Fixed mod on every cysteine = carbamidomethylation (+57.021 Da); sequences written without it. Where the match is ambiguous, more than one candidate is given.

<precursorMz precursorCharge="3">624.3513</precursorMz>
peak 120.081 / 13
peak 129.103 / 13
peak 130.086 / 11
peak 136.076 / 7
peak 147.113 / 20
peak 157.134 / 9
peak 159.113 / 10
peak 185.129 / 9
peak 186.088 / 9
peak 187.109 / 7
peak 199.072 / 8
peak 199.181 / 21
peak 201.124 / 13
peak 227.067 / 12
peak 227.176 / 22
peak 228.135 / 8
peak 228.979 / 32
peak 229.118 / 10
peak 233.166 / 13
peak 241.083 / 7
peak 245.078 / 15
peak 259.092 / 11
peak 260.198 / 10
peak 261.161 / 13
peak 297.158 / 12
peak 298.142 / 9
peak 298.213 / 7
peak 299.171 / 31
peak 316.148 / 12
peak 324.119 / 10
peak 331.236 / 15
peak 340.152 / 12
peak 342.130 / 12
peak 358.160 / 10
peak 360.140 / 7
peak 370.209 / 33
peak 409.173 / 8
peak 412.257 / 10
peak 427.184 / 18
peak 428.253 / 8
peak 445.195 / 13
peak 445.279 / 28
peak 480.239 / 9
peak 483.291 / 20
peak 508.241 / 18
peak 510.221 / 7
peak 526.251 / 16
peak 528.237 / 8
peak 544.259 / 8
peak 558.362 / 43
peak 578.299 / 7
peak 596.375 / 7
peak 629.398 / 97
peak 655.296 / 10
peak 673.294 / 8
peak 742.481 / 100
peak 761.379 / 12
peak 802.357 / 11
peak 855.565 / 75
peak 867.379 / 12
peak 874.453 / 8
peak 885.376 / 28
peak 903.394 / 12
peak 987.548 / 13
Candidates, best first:
* EDLSVEETILLALNALK	high
Formula: C83H143N19O29
Calculated monoisotopic mass: 1870.0299 Da
Error: +1.2 ppm
Intensity explained: 78%
Bond coverage: 15 of 16
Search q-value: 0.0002
Precursor neutral mass: 1870.032 Da
Stretches of unproven order: E1-D2
Peak labels:
peak 120.081 / 13 unknown
peak 129.103 / 13 y1-H2O
peak 130.086 / 11 y1-NH3
peak 136.076 / 7 unknown
peak 147.113 / 20 y1
peak 157.134 / 9 int LA-CO
peak 159.113 / 10 int SV-CO
peak 185.129 / 9 int LA
peak 186.088 / 9 int NA
peak 187.109 / 7 int SV
peak 199.072 / 8 unknown
peak 199.181 / 21 int IL-CO
peak 201.124 / 13 int LS
peak 227.067 / 12 b2-H2O
peak 227.176 / 22 int IL
peak 228.135 / 8 int LN
peak 228.979 / 32 unknown
peak 229.118 / 10 int DL
peak 233.166 / 13 unknown
peak 241.083 / 7 int EE-H2O
peak 245.078 / 15 b2
peak 259.092 / 11 int EE
peak 260.198 / 10 y2
peak 261.161 / 13 unknown
peak 297.158 / 12 unknown
peak 298.142 / 9 int DLS-H2O
peak 298.213 / 7 int LLA
peak 299.171 / 31 int ALN
peak 316.148 / 12 int DLS
peak 324.119 / 10 unknown
peak 331.236 / 15 y3
peak 340.152 / 12 b3-H2O
peak 342.130 / 12 int EET-H2O
peak 358.160 / 10 b3
peak 360.140 / 7 int EET
peak 370.209 / 33 int ALNA
peak 409.173 / 8 unknown
peak 412.257 / 10 int LALN
peak 427.184 / 18 b4-H2O
peak 428.253 / 8 y4-NH3
peak 445.195 / 13 b4
peak 445.279 / 28 y4
peak 480.239 / 9 unknown
peak 483.291 / 20 unknown
peak 508.241 / 18 unknown
peak 510.221 / 7 unknown
peak 526.251 / 16 b5-H2O
peak 528.237 / 8 unknown
peak 544.259 / 8 b5
peak 558.362 / 43 y5
peak 578.299 / 7 unknown
peak 596.375 / 7 unknown
peak 629.398 / 97 y6
peak 655.296 / 10 b6-H2O
peak 673.294 / 8 b6
peak 742.481 / 100 y7
peak 761.379 / 12 unknown
peak 802.357 / 11 b7
peak 855.565 / 75 y8
peak 867.379 / 12 unknown
peak 874.453 / 8 unknown
peak 885.376 / 28 b8-H2O
peak 903.394 / 12 b8
peak 987.548 / 13 unknown

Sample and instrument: Conditions of this sample: organism: Metallosphaera javensis; material: whole cells; treatment: none (host monoculture). Cleaved with trypsin. Note that the data were acquired on Orbitrap Exploris 480 with HCD fragmentation.